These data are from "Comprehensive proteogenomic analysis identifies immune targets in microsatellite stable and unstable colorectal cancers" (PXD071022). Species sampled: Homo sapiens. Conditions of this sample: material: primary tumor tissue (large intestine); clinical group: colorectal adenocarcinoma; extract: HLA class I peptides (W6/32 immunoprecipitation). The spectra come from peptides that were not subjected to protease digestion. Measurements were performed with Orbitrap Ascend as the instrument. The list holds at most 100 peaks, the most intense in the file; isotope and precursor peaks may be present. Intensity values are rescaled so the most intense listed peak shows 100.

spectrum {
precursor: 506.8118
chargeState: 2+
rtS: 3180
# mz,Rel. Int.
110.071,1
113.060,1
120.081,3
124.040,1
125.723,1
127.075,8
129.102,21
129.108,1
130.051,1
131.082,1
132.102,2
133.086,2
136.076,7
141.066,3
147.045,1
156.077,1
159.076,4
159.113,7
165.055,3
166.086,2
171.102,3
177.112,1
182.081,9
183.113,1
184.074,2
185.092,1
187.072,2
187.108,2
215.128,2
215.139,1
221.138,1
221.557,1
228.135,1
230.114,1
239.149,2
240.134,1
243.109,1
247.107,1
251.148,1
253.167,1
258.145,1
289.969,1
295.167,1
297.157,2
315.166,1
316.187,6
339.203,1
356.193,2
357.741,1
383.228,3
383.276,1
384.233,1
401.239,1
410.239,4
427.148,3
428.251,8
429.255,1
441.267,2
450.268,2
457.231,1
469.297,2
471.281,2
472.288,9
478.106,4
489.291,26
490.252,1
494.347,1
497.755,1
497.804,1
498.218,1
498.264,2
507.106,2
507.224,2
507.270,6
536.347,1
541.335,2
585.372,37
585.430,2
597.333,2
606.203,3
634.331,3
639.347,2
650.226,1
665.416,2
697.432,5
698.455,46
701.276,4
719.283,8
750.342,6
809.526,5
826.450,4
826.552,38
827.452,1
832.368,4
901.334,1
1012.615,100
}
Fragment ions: 132.102 (y1+) | 159.076 (a2+) | 187.072 (b2+) | 228.135 (y4-NH3++) | 297.157 (b3-H2O+) | 315.166 (b3+) | 316.187 (y3+) | 383.276 (int LLR) | 410.239 (b4-H2O+) | 428.251 (b4+) | 429.255 (b4+ isotope) | 441.267 (b8++) | 469.297 (y8-H2O++) | 472.288 (y4+) | 497.804 (precursor-H2O++) | 541.335 (b5+) | 585.372 (y5+) | 697.432 (b6+) | 698.455 (y6+) | 809.526 (y7-NH3+) | 826.552 (y7+) | 1012.615 (precursor+)
Best candidate: GEKLLRPSL
Estimated confidence: high, 99%
Modified residues: none | Formula: C45H81N13O13 | Calculated mass: 1011.6077 Da | Error: +1.3 ppm | Cleavages seen: 6 of 8 | Source protein: Solute carrier family 12 member 2 (SLC12A2, P55011) | Organism: Homo sapiens | Neutral mass: 1011.609 Da | Residues whose order the peaks leave open: G1-E2, P7-S8